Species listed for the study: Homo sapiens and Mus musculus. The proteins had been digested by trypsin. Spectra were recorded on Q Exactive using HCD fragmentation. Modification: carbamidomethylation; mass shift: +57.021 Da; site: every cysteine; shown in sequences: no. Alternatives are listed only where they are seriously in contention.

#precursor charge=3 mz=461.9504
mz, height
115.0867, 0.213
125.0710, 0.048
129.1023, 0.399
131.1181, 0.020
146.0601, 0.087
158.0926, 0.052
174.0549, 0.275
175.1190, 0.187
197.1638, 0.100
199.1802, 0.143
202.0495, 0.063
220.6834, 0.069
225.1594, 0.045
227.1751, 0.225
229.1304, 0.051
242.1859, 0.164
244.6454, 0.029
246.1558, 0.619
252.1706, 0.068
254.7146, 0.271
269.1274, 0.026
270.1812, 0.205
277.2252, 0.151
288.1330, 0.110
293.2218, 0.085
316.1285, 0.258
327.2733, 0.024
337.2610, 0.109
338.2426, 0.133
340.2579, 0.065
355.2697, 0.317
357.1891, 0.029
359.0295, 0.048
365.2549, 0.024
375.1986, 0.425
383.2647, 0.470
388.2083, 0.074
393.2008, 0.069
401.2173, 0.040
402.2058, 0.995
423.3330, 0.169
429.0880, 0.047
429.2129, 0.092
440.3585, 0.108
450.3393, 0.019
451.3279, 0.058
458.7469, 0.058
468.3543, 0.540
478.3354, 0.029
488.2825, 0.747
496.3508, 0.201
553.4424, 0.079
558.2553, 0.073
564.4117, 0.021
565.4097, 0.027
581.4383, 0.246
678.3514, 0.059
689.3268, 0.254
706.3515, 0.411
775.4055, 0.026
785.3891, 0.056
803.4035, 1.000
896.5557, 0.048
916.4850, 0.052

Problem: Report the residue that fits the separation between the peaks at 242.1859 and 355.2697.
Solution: A difference of 113.0838 is observed; it matches leucine or isoleucine (L/I), residue mass 113.0841.

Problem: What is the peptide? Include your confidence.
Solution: LKLLLPW(+31.99)LEAR - 85%

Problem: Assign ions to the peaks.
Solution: 175.1190 y1, 246.1558 y2, 375.1986 y3, 488.2825 y4, 244.6454 y4(2+), 706.3515 y5, 803.4035 y6, 402.2058 y6(2+), 916.4850 y7, 458.7469 y7(2+), 242.1859 b2, 355.2697 b3, 468.3543 b4, 581.4383 b5, 896.5557 b7, 158.0926 y1-NH3, 229.1304 y2-NH3, 357.1891 y3-H2O, 689.3268 y5-NH3, 785.3891 y6-H2O, 393.2008 y6-H2O(2+), 225.1594 b2-NH3, 337.2610 b3-H2O, 338.2426 b3-NH3, 450.3393 b4-H2O, 451.3279 b4-NH3, 564.4117 b5-NH3, 327.2733 a3, 440.3585 a4, 553.4424 a5, 199.1802 int. LL-CO, 227.1751 int. LL, 288.1330 int. PW(+31.99)-CO, 316.1285 int. PW(+31.99), 340.2579 int. LLL, 429.2129 int. LPW(+31.99), 558.2553 int. PW(+31.99)LE

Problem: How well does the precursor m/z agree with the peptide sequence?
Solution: Calc. m/z 461.9501, error +0.6 ppm.

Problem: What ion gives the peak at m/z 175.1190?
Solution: That peak, m/z 175.1190, is y1: the last residue (R), charge 1+.

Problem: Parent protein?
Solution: Clathrin heavy chain 1 (CLTC, Q00610, Homo sapiens), residues 855 to 865; it is shared, with other genes numbering 2.